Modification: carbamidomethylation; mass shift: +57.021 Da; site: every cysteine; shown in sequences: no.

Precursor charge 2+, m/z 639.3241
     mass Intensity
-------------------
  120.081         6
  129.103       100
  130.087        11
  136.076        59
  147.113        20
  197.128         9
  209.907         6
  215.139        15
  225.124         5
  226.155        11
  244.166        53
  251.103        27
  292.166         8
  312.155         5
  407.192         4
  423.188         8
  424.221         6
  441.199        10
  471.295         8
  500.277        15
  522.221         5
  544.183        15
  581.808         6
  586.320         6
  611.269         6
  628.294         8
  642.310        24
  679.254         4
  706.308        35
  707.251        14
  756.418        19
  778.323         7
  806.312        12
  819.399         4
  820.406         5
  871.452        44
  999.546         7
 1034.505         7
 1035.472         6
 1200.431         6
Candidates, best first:
- DYKN[+0.9840]GIDNLPK (high, 99%)
Modified residues: deamidation on N4
Theoretical neutral mass: 1276.6299 Da
Error: +2.9 ppm
Bond coverage: 8 of 10
Species: Clostridioides difficile
Observed mass: 1276.634 Da
Order not fixed by the main ion series: G5-I6, N8-L9
Peak labels: 147.11 = y1, 244.17 = y2, 471.30 = y4, 586.32 = y5, 756.42 = y7, 871.45 = y8, 999.55 = y9, 500.28 = y9++, 581.81 = y10++, 407.19 = b3, 522.22 = b4, 129.10 = y1-H2O, 130.09 = y1-NH3, 226.16 = y2-H2O, 251.10 = a2, 292.17 = YK internal, 136.08 = immonium Y

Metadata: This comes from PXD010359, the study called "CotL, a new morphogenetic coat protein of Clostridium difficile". Sample from Clostridioides difficile 630. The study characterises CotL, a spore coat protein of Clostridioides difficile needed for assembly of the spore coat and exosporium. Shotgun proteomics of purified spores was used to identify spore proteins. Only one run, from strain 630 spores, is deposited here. enzyme=trypsin. Spectra from Q Exactive HF, fragmentation method HCD.